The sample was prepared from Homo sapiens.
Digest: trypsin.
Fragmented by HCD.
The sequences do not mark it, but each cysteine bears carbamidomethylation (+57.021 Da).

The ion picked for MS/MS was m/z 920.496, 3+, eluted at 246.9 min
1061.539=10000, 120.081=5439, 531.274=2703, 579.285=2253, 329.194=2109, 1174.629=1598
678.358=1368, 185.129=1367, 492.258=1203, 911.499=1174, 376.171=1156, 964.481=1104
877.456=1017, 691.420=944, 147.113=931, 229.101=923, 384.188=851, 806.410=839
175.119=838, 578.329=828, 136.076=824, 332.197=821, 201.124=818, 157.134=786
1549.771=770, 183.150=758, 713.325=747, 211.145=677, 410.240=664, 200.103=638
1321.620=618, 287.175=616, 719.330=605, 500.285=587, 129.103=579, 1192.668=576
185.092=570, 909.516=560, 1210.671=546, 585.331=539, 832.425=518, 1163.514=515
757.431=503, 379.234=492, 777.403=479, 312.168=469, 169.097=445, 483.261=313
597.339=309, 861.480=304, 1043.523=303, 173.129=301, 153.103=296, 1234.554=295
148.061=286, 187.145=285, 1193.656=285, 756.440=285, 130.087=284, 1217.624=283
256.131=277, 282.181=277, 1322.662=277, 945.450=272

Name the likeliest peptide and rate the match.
{"ALFPAPLAQISTPMFLPSAQVSYPGR": "firm"}

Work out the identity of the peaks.
120.081: immonium F
136.076: immonium Y
157.134: a(2)
169.097: int(PA)
173.129: int(IS-CO)
175.119: y(1)
183.150: int(PL-CO)
185.092: int(PS)
185.129: b(2)
200.103: int(AQ)
201.124: int(IS)
211.145: int(PL)
229.101: int(PM)
256.131: int(PSA)
282.181: int(APL)
312.168: y(3)-NH3
329.194: y(3)
332.197: b(3)
376.171: int(PMF)
379.234: int(PAPL)
384.188: int(PSAQ)
410.240: int(PLAQ)
492.258: y(4)
500.285: b(5)
531.274: y(10)^2
578.329: int(PAPLAQ)
579.285: y(5)
597.339: b(6)
678.358: y(6)
806.410: y(7)
877.456: y(8)
909.516: b(9)
964.481: y(9)
1043.523: y(10)-H2O
1061.539: y(10)
1174.629: y(11)
1192.668: b(12)-H2O
1193.656: b(12)-NH3
1210.671: b(12)
1549.771: y(14)